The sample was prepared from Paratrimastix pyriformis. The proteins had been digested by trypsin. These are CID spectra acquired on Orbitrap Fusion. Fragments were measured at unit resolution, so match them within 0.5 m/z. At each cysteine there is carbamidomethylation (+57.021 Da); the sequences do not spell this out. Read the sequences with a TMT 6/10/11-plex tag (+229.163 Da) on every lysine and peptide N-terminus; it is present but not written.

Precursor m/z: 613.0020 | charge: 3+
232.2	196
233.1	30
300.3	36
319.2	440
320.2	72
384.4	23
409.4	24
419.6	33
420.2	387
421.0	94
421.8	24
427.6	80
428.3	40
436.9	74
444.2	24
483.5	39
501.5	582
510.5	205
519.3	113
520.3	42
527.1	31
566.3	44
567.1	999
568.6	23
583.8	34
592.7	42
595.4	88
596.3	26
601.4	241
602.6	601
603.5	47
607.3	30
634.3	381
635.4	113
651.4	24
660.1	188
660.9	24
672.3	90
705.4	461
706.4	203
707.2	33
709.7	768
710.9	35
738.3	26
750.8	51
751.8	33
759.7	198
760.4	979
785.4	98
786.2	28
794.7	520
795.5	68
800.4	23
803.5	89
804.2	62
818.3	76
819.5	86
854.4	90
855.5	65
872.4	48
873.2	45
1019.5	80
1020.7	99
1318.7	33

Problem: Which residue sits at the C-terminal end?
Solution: Arginine, i.e. R.

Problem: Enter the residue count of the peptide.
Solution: Residues: 15.

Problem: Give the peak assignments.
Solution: 232.2 is y2, 319.2 is y3, 420.2 is y4, 519.3 is y5, 634.3 is y6, 705.4 is y7, 818.3 is y8, 483.5 is y9++, 444.2 is b2, 672.3 is b4, 785.4 is b5, 872.4 is b6, 1019.5 is b7, 510.5 is b7++, 567.1 is b8++, 602.6 is b9++, 1318.7 is b10, 660.1 is b10++, 709.7 is b11++, 759.7 is b12++, 803.5 is b13++, 854.4 is b6-H2O, 501.5 is b7-H2O++, 794.7 is b13-H2O++, 520.3 is y5 isotope, 635.4 is y6 isotope, 706.4 is y7 isotope

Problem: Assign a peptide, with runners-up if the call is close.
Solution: {"VDEVLSFLADVTSGR": "99%"}

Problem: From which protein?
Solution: protein disulfide-isomerase (PAPYR_3746, A0ABQ8ULF6), residues 298 to 312.

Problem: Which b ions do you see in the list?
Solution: b2, b4, b5, b6, b7, b8, b9, b10, b11, b12 and b13.

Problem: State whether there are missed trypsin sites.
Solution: Zero.